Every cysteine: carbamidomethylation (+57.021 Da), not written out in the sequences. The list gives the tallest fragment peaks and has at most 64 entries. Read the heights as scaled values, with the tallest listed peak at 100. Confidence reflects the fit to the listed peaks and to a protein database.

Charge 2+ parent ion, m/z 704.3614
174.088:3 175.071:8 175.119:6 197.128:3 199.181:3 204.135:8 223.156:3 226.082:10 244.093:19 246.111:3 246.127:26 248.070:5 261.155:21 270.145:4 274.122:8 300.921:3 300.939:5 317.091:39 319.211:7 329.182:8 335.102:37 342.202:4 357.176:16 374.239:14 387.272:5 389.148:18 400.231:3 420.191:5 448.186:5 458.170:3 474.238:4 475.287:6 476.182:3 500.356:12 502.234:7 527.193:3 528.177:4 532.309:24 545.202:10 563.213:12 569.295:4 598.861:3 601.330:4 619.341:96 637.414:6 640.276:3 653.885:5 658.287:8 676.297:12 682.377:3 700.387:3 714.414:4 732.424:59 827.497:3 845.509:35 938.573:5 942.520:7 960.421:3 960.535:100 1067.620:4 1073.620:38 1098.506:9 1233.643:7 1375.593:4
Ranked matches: {"SSCIDLISGTLGGK": "99%"}
Modifications: only the fixed ones; Formula: C58H102N16O22S; Matched intensity: 79%; Bond coverage: 11 of 13; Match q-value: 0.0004; Neutral mass: 1406.708 Da; Order taken from the database: G13-K14
Identified fragments:
204.135 y2
261.155 y3
374.239 y4
475.287 y5
532.309 y6
619.341 y7
732.424 y8
845.509 y9
960.535 y10
1073.620 y11
1233.643 y12
175.071 b2
335.102 b3
448.186 b4
563.213 b5
676.297 b6
601.330 y7-H2O
714.414 y8-H2O
827.497 y9-H2O
942.520 y10-H2O
317.091 b3-H2O
545.202 b5-H2O
658.287 b6-H2O
420.191 a4
246.127 internal CI-CO
248.070 internal SC
274.122 internal CI
329.182 internal GTLG
342.202 internal IDL
389.148 internal CID
476.182 internal SCID
502.234 internal CIDL

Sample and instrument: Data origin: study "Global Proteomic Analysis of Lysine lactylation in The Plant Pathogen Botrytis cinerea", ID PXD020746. Recorded for this sample: organism: Botrytis cinerea; strain: B05.10; material: mycelium; genotype: wild type; medium: YEPD; extract: anti-lactyllysine enriched tryptic peptides. enzyme=trypsin. For these measurements the instrument was Q Exactive HF and fragmentation was done by HCD.